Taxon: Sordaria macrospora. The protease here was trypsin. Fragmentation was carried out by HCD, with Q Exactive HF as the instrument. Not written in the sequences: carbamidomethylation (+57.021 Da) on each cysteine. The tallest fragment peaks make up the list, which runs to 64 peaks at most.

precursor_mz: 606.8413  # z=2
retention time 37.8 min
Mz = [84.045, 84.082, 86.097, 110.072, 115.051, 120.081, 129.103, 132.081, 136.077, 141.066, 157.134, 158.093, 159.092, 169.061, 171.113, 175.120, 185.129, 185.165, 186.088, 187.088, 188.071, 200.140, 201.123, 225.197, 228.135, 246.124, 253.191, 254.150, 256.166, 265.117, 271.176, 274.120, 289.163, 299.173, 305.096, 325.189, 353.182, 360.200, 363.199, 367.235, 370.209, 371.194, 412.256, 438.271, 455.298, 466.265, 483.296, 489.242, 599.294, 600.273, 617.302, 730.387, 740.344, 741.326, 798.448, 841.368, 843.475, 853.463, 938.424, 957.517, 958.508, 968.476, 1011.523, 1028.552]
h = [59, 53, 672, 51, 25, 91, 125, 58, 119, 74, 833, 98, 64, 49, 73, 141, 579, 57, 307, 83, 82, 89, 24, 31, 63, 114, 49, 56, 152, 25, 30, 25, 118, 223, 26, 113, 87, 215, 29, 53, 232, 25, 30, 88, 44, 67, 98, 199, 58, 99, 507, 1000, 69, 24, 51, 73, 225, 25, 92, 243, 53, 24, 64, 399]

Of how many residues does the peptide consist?
Residue count: 12.

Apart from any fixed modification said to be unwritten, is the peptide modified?
No modification to report.

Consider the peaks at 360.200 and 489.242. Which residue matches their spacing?
The spacing of 129.042 matches glutamate (E), whose residue mass is 129.043.

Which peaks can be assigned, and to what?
{"175.120": "y1+", "289.163": "y3+", "360.200": "y4+", "489.242": "y5+", "617.302": "y6+", "730.387": "y7+", "843.475": "y8+", "957.517": "y9+", "1028.552": "y10+", "185.129": "b2+", "256.166": "b3+", "370.209": "b4+", "483.296": "b5+", "158.093": "y1-NH3+", "599.294": "y6-H2O+", "600.273": "y6-NH3+", "1011.523": "y10-NH3+", "353.182": "b4-NH3+", "466.265": "b5-NH3+", "157.134": "a2+", "455.298": "a5+", "115.051": "GG internal", "186.088": "AN internal", "200.140": "NI-CO internal", "228.135": "NI internal", "299.173": "IAN internal", "371.194": "LQE internal", "412.256": "IANI internal", "84.045": "Imm-E-H2O", "86.097": "Imm-L/I"}

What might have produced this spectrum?
AIANILQEAGGR - 99%

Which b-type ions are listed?
b2, b3, b4 and b5.

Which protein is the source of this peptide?
Prohibitin (SMACR_04588, A0A8S9A2J0), residues 276 to 287.